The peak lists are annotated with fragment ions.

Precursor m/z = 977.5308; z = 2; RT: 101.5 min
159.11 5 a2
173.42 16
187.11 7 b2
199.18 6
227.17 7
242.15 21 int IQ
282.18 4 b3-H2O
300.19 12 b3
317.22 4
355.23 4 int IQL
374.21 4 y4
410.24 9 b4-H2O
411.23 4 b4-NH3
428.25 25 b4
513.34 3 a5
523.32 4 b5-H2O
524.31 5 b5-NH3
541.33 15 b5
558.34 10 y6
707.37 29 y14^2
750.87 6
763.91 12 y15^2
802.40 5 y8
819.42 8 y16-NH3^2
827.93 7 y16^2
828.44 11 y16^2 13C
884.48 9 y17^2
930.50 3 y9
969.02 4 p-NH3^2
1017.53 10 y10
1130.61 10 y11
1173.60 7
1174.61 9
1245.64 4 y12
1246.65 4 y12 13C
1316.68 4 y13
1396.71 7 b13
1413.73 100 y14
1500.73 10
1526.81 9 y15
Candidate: SVIQLPADISKEDALAAGR
Match confidence: 99%
Mass error: -3.1 ppm
Bond coverage: 12 of 18
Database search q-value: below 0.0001
Protein: Leucine--tRNA ligase (leuS, A0ABV2FTY5)
Position in protein: 759-777

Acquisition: Sample conditions: material: cell lysate; treatment: vehicle (DMSO); time: 4 h. The digesting enzyme was trypsin. The instrument in this experiment was Orbitrap Fusion.